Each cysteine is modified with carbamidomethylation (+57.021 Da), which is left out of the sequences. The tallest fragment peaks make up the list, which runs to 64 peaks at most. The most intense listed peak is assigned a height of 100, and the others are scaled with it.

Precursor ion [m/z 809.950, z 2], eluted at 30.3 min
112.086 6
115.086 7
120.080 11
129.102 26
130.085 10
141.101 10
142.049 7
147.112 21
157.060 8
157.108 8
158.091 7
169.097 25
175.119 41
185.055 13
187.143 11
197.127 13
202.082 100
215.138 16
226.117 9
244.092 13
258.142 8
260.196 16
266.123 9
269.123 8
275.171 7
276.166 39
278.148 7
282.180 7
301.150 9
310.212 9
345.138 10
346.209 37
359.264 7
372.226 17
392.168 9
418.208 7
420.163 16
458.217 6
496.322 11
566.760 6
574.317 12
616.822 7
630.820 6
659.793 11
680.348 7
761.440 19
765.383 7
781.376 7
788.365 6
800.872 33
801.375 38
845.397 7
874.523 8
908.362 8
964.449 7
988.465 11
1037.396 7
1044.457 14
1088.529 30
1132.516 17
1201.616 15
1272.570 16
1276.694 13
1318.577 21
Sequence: LTQDSSLLHQHVLK (confident, 99%)
Modified residues: none | Calculated mass: 1617.8839 Da | Explained intensity: 20% | Backbone bonds with an ion: 8 of 13 | Organism: Escherichia coli | Observed mass: 1617.885 Da
Matched peaks: 129.10 is y1-H2O, 130.09 is y1-NH3, 147.11 is y1, 187.14 is a2, 197.13 is b2-H2O, 215.14 is b2, 260.20 is y2, 359.26 is y3, 496.32 is y4, 630.82 is b11^2+, 680.35 is b12^2+, 761.44 is y6, 874.52 is y7, 1276.69 is y11

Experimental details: This one is from Escherichia coli. Protease for the digest: trypsin. Fragmentation was carried out by HCD, with Q Exactive as the instrument.